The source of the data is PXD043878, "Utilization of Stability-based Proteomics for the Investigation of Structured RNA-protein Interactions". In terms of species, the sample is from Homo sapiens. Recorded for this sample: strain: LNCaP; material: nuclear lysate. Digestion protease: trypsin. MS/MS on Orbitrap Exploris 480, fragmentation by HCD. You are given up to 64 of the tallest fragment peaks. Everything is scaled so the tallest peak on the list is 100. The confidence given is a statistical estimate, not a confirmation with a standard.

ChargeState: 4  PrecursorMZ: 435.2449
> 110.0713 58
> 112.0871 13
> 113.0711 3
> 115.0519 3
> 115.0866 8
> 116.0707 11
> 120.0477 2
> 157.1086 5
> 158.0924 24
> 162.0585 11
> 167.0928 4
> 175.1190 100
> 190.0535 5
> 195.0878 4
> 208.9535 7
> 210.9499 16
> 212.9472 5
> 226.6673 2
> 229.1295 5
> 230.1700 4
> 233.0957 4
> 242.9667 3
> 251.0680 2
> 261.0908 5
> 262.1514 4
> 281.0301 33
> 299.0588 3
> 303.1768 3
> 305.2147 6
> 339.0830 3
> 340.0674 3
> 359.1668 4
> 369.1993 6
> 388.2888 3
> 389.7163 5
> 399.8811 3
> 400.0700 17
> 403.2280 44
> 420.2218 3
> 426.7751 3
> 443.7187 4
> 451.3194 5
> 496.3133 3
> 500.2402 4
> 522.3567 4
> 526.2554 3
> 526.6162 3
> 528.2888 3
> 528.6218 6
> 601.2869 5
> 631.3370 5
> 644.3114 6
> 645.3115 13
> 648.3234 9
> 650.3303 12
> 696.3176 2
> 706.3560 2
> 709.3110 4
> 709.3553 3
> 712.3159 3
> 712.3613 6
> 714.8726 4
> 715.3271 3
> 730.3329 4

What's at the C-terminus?
Arginine (R).

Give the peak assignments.
110.0713 -> imm(H), 112.0871 -> imm(R-NH3), 157.1086 -> y1-H2O+, 158.0924 -> y1-NH3+, 175.1190 -> y1+, 305.2147 -> tag ion, 369.1993 -> y3+, 426.7751 -> b2++, 443.7187 -> y7++, 496.3133 -> b3-NH3++, 500.2402 -> y4+, 601.2869 -> y5+, 712.3159 -> y6-H2O+, 730.3329 -> y6+

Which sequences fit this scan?
(tmtpro)-K(tmtpro)DRETMGHR (99%)

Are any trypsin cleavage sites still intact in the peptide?
Yes; the enzyme missed 2, after K1 and R3.